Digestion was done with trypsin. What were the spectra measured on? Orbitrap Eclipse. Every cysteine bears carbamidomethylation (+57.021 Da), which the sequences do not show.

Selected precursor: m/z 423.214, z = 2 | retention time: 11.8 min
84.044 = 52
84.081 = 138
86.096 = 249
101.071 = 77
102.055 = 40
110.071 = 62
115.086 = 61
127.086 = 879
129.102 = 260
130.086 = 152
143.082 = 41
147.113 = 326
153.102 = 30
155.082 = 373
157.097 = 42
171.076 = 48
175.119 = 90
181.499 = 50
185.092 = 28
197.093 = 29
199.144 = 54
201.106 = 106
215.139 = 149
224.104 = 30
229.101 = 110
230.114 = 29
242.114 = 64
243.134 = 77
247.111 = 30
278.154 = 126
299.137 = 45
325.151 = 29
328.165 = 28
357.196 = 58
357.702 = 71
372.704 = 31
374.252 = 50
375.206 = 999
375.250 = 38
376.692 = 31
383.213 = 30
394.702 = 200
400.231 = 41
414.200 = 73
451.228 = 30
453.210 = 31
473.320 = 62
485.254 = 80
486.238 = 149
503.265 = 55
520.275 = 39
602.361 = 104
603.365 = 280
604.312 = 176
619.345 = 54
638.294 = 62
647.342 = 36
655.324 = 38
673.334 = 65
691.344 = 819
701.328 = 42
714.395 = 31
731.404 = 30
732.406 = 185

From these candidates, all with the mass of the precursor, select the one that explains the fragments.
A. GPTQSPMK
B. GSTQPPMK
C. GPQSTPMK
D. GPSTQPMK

Pick D, GPSTQPMK. Ion types: b and y; matched: 6 for A, 4 for B, 6 for C and 9 for D.

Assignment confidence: confident, 99%
Peaks accounted for: 375.206: y3; 127.086: a2; 691.344: y6; 155.082: b2; 147.113: y1; 129.102: y1-H2O; 394.702: y7++; 604.312: y5; 130.086: y1-NH3; 486.238: y4-NH3; 84.081: immonium K-NH3; 278.154: y2; 229.101: int(PM); 201.106: int(PM-CO); 485.254: y4-H2O; 101.071: immonium Q; 414.200: int(PSTQ); 673.334: y6-H2O; 242.114: b3; 357.196: y3-H2O; 503.265: y4; 84.044: immonium Q-NH3; 157.097: int(PS-CO); 453.210: b5-H2O; 224.104: b3-H2O; 325.151: b4-H2O; 230.114: int(TQ); 185.092: int(PS)